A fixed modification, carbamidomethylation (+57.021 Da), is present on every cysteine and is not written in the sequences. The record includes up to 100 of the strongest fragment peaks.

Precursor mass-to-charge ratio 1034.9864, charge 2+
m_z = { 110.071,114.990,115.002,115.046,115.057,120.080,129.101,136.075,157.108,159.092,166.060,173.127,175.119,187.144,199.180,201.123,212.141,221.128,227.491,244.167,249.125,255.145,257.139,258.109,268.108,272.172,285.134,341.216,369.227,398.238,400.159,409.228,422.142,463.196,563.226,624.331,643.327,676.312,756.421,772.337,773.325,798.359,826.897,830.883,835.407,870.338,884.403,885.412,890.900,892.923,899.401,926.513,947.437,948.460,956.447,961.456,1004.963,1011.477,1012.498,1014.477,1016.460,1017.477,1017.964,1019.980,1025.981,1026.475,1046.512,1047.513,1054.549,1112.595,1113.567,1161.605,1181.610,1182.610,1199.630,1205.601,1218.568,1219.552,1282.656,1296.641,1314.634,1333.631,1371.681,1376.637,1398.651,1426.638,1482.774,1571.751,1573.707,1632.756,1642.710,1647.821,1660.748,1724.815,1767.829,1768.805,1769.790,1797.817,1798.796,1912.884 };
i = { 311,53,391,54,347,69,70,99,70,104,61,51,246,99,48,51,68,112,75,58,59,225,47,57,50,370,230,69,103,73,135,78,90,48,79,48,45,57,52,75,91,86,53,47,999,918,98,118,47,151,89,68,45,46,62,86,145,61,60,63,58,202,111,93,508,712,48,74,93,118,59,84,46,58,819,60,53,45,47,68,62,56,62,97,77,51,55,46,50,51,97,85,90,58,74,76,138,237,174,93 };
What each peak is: imm(H) = 110.071, imm(F) = 120.080, imm(Y) = 136.075, y1-H2O = 157.108, imm(W) = 159.092, y1 = 175.119, y2-NH3 = 255.145, a2 = 257.139, y2 = 272.172, b2 = 285.134, y3 = 409.228, b3 = 422.142, b9-H2O++ = 563.226, y5 = 643.327, y6 = 756.421, b14++ = 830.883, b7 = 870.338, y15-NH3++ = 884.403, y15++ = 892.923, b15++ = 899.401, y8 = 926.513, y16++ = 961.456, parent-H2O++ = 1025.981, parent-NH3++ = 1026.475, y9 = 1112.595, y10-H2O = 1181.610, y10-NH3 = 1182.610, y10 = 1199.630, y11-H2O = 1296.641, y11 = 1314.634, y12 = 1371.681, a12 = 1398.651, b12 = 1426.638, b13 = 1573.707, b14-H2O = 1642.710, y14 = 1647.821, b14 = 1660.748, y15-NH3 = 1767.829, b15 = 1797.817
Candidate peptides:
- FHDYLGDSWGILFSHPR + a sodium ion in place of a proton (+21.982 Da) (site open) 0.90
Organism: Bos taurus

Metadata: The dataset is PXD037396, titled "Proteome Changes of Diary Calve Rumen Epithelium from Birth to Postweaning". Origin (species): Bos taurus. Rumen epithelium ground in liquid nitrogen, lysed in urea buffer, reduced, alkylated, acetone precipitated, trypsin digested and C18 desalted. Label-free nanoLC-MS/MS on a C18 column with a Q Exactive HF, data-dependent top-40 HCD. Sample details: strain: Holstein; material: rumen epithelium. The digesting enzyme was trypsin. Recorded with HCD fragmentation (instrument: Q Exactive HF).